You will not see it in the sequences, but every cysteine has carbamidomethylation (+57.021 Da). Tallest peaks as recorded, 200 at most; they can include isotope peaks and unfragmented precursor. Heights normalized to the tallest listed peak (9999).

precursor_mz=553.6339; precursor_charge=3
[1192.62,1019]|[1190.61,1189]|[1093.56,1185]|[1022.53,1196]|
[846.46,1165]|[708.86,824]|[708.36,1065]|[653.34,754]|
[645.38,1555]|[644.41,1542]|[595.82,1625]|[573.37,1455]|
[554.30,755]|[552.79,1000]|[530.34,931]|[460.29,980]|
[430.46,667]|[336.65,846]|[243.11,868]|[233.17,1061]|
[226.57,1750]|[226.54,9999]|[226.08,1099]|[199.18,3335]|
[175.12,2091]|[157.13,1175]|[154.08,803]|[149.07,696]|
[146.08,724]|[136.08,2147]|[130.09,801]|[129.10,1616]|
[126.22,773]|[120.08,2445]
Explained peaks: a2 at 199.18, imm. Y at 136.08, y1 at 175.12, y10++ at 595.82, y5 at 645.38, y8 at 1022.53, y10 at 1190.61, y9 at 1093.56, y12-NH3++ at 708.36, y4 at 530.34, y12-NH3++ iso1 at 708.86
Top hit: LLQNPADYVDNLKR - fairly high, 90%
Mods: none; Precursor mass error: +0.7 ppm; Matched intensity: 34%; Cleavages seen: 6 of 13; Measured neutral mass: 1657.880 Da; Residues the ladder does not order: L1-N4, D7-V9, N11-K13

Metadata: Derived from Fomitopsis pinicola. Cleavage enzyme: trypsin. Spectrometer: Orbitrap Exploris 480.